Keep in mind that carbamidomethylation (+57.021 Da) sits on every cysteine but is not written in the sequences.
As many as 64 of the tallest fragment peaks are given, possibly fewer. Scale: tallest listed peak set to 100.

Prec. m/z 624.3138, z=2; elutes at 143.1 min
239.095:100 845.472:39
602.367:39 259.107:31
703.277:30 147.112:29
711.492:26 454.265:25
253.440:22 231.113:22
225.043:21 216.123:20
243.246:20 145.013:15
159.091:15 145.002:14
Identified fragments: {"y_1": 147.112, "y_5": 602.367, "y_7": 845.472, "b_2": 259.107, "b_7": 703.277, "a_2": 231.113, "imm W": 159.091}
Assignment: [Gln->pyro-Glu]-QFGSGWGWLVK
Match confidence: 99%
Modified residues: cyclisation to pyroglutamate on the N-terminus
Molecular formula: C62H82N14O14
Theoretical neutral mass: 1246.6135 Da
Intensity explained: 44%
Bonds covered: 5 of 10
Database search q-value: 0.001
Organism: Bdellovibrio bacteriovorus
Residues the ladder does not order: Q1-F2, G3-S4, G5-W6, W8-V10

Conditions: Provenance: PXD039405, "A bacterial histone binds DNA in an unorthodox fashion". The sample: organism: Bdellovibrio bacteriovorus; material: cells; extract: whole cell extract; method: Q Exactive, HCD, 120 min gradient. Proteins were proteolysed with trypsin. The technique used to fragment the peptides was HCD.